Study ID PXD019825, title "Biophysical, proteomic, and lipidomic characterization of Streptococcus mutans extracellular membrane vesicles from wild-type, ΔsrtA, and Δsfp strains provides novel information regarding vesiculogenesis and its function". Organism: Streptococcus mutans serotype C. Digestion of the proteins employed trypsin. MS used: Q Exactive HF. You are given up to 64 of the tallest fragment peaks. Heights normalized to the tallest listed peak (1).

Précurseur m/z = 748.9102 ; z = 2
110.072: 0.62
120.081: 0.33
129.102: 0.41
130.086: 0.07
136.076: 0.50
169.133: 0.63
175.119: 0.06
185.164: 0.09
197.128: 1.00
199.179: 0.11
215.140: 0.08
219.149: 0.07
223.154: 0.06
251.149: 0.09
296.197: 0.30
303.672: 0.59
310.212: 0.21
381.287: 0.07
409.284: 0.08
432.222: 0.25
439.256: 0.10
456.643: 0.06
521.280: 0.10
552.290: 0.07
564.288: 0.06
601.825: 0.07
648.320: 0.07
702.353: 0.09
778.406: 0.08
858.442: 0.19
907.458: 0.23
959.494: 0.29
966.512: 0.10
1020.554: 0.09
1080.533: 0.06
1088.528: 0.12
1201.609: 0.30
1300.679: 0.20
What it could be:
  VPVIETGVGNVHIY | very high, 99%
Modifications: none
Error: +1.6 ppm
Share of listed intensity explained: 67%
Bonds covered: 9 of 13
From protein: Gamma-glutamyl phosphate reductase (proA, Q8DVM9)
Organism: Streptococcus mutans
Order not fixed by the main ion series: V1-P2, G7-V8, G9-N10, I13-Y14
Annotation: 110.072 (imm. H); 136.076 (imm. Y); 169.133 (a2); 197.128 (b2); 223.154 (internal-HI-CO); 251.149 (internal-HI); 296.197 (b3); 310.212 (internal-PVI); 381.287 (a4); 409.284 (b4); 432.222 (y3); 439.256 (internal-PVIE); 601.825 (b12^2+); 702.353 (y6); 858.442 (y8); 959.494 (y9); 966.512 (b10); 1088.528 (y10); 1201.609 (y11); 1300.679 (y12)